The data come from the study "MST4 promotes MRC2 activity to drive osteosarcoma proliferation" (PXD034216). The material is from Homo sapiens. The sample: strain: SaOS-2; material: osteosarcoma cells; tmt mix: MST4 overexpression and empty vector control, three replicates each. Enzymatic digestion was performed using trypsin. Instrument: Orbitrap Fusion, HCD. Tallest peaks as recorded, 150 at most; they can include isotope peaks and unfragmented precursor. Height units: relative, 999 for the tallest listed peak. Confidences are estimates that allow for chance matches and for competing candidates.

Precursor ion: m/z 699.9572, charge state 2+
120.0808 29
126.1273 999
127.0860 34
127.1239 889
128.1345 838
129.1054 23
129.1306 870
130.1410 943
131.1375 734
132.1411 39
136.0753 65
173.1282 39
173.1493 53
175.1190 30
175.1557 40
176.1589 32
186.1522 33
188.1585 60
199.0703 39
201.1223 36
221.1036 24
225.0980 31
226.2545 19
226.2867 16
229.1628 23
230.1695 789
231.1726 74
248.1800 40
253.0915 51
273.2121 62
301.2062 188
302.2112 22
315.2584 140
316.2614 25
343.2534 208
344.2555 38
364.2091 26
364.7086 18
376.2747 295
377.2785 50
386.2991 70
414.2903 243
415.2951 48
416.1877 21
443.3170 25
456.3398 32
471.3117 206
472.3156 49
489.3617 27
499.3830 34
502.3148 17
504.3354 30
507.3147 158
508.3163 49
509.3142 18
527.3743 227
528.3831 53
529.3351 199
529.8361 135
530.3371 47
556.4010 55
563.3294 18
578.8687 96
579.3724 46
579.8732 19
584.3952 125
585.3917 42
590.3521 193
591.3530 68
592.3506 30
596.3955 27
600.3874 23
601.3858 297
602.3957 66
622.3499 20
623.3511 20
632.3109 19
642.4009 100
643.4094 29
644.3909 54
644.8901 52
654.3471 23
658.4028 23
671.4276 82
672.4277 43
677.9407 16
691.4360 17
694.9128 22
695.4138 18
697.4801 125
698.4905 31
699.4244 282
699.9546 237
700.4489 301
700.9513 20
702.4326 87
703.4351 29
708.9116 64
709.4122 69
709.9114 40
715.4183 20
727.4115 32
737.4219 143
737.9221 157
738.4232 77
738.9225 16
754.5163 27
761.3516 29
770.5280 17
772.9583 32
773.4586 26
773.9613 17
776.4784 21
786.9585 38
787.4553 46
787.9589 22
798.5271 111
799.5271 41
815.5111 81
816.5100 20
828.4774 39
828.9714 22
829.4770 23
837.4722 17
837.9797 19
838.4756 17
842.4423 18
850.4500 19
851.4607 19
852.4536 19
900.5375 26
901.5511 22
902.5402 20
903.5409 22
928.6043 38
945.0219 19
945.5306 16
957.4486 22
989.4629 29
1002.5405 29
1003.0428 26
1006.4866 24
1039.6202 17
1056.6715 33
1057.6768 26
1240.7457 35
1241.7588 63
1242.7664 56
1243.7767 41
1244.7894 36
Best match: [+229.1629]-LQILTPQK[+229.1629]
Posterior probability: 0.99
Other contenders: none
PTMs: a TMT 6/10/11-plex tag on the N-terminus and a TMT 6/10/11-plex tag on K8
Chemical formula: C59[13C]8H117N13[15N]2O16
Precursor mass error: -1.0 ppm
Backbone bonds with an ion: 7 of 7
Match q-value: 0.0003
Source protein: Centrosomal protein of 83 kDa (CEP83, Q9Y592)
Protein positions: 107-114
Taxon: Homo sapiens
Measured neutral mass: 1397.900 Da
Residues the ladder does not order: none
Labelled peaks:
376.2747: y1
504.3354: y2
601.3858: y3
702.4326: y4
815.5111: y5
928.6043: y6
343.2534: b1
471.3117: b2
584.3952: b3
697.4801: b4
798.5271: b5
315.2584: a1
443.3170: a2
556.4010: a3
770.5280: a5
691.4360: prec-NH3^2+
699.9546: prec^2+
230.1695: tag ion
126.1273: tag reporter
127.1239: tag reporter
128.1345: tag reporter
129.1306: tag reporter
130.1410: tag reporter
131.1375: tag reporter
132.1411: tag reporter isotope
231.1726: tag ion isotope
316.2614: a1 isotope
344.2555: b1 isotope
377.2785: y1 isotope
472.3156: b2 isotope
703.4351: y4 isotope
799.5271: b5 isotope
816.5100: y5 isotope